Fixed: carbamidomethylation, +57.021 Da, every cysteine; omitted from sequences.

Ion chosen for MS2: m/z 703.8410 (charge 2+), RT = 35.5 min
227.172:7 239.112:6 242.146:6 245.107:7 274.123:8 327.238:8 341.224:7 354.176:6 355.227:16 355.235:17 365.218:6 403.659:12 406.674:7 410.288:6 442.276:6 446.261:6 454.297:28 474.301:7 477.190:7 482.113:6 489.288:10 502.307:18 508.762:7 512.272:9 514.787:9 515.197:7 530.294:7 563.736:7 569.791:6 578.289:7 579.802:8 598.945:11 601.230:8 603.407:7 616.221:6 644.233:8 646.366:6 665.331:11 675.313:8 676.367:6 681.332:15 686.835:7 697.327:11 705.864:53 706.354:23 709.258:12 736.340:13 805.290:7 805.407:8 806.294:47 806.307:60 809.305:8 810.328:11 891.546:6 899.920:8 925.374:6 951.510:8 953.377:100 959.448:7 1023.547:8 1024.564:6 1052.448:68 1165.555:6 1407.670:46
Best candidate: AAVIVFPGSN[Deamidated]CDR (prob. 70%)
Neutral mass: 1405.667 Da
Fragment matches:
- 242.146: b(3)
- 327.238: a(4)
- 355.235: b(4)
- 403.659: y(7)^2+
- 454.297: b(5)
- 477.190: y(8)^2+
- 709.258: y(6)
- 806.307: y(7)
- 953.377: y(8)
- 1052.448: y(9)

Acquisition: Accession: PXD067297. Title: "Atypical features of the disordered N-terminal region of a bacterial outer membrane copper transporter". The sample was taken from Caulobacter vibrioides NA1000. The digest was prepared with trypsin. Instrument = timsTOF Pro.